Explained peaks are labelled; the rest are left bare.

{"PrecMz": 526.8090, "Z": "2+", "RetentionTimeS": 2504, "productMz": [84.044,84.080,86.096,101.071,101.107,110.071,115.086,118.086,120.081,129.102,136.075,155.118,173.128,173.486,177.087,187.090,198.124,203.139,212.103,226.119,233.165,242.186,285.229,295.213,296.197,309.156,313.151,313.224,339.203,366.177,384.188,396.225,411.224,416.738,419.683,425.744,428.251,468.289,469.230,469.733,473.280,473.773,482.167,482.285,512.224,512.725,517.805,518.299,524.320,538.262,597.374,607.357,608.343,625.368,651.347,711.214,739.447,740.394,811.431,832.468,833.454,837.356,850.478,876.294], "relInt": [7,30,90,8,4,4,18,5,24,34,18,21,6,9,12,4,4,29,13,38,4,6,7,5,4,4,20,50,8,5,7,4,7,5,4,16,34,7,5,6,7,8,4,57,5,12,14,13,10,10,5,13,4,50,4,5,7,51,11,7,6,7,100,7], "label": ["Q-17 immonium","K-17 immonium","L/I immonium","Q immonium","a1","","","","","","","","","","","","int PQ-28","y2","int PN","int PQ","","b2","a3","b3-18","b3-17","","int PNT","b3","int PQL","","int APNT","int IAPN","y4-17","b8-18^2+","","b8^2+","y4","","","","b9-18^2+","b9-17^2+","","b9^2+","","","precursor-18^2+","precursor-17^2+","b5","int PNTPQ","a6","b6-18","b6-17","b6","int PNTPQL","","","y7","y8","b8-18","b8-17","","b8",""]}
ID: KIAPNTPQLA
Confidence in the match: high, 99%
Mods: none; Observed mass: 1051.603 Da

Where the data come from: Source organism: Homo sapiens. Experimental condition: run type: fraction series; strain: SK-N-MC expressing HLA-A*02:01; material: cells; health: Ewing sarcoma; treatment: interferon gamma; dose: 100 IU/mL; time: 24 h; extract: HLA class I peptides (bb7.2 immunoprecipitation); fraction: 3. Digestion protocol: none (no protease). Precursors were fragmented using HCD; instrument: Orbitrap Fusion.